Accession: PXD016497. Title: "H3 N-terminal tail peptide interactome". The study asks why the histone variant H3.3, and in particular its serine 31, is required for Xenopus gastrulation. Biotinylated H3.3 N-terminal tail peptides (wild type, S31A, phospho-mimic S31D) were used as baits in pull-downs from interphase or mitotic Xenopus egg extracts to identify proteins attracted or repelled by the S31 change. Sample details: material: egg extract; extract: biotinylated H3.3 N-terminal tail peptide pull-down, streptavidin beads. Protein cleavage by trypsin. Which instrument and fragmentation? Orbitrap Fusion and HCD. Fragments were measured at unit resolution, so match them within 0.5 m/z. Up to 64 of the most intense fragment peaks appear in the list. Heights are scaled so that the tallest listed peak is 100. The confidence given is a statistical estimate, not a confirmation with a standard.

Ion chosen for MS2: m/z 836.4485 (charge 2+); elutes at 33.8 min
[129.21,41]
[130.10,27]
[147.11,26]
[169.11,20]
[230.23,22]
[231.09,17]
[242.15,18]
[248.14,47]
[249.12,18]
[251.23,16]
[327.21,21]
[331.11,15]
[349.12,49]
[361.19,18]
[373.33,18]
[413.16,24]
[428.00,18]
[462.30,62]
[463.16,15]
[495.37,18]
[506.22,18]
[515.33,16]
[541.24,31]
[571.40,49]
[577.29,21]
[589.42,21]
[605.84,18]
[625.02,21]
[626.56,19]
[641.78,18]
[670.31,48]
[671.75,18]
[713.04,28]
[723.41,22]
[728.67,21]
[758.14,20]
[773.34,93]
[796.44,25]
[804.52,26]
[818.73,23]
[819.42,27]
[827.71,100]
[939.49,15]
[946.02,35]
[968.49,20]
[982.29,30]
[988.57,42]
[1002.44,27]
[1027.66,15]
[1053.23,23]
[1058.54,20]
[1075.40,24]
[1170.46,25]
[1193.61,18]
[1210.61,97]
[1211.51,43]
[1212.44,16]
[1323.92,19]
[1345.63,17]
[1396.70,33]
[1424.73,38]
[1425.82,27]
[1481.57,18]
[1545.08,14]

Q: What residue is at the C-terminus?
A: Lysine [K].

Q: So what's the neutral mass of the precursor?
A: With 1.00728 as the proton mass, (m/z − 1.00728) × 2 = 1670.882 Da.

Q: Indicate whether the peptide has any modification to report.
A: No, there is none to report.

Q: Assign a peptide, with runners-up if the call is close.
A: GLRETLPAEQDLTTK (high, 99%)

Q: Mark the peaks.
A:
129.21	y1-H2O
147.11	y1
230.23	y2-H2O
248.14	y2
327.21	b3
331.11	y3-H2O
349.12	y3
462.30	y4
463.16	y4 13C
577.29	y5
605.84	b11 2+
670.31	b6
713.04	b13 2+
827.71	prec-H2O 2+
939.49	a9
1002.44	y9
1193.61	b11-NH3
1210.61	b11
1211.51	b11 13C
1345.63	y12
1424.73	b13
1425.82	b13 13C

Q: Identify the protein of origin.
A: Proteasome subunit alpha type (psma1.L, Q58E21), residues 194 to 208.